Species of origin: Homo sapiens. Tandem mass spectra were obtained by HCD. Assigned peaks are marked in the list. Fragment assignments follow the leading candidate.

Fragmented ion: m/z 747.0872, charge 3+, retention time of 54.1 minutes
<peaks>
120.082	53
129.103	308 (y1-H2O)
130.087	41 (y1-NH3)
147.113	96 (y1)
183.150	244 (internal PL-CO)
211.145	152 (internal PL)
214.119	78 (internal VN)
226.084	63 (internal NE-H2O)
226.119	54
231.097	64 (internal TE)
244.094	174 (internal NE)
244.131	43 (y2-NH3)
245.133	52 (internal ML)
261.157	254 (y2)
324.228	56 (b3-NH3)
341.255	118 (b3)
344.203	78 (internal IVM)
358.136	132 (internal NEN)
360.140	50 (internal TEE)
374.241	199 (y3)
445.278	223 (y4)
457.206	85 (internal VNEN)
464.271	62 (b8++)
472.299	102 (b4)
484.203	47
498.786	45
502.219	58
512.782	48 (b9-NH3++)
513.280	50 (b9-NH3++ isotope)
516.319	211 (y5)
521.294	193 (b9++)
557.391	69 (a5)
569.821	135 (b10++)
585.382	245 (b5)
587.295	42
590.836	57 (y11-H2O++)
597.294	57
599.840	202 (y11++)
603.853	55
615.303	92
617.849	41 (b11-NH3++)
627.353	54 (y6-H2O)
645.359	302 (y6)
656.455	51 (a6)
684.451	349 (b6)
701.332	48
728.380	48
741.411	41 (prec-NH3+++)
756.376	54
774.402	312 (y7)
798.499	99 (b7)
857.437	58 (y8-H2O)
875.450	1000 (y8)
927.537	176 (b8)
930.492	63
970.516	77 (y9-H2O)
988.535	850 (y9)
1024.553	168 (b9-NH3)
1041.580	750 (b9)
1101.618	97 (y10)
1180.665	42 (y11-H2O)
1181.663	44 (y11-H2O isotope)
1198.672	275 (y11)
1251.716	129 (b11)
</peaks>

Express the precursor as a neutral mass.
With 1.00728 as the proton mass, (m/z − 1.00728) × 3 = 2238.240 Da.

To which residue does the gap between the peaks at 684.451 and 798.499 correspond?
That is a gap of 114.048, so it matches asparagine (N) (residue mass 114.043).

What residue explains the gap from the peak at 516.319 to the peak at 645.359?
A difference of 129.040 is observed; it matches glutamate (E), residue mass 129.043.

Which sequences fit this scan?
1) KIVMLVNENPLLTEEAALNK (confidence 99%)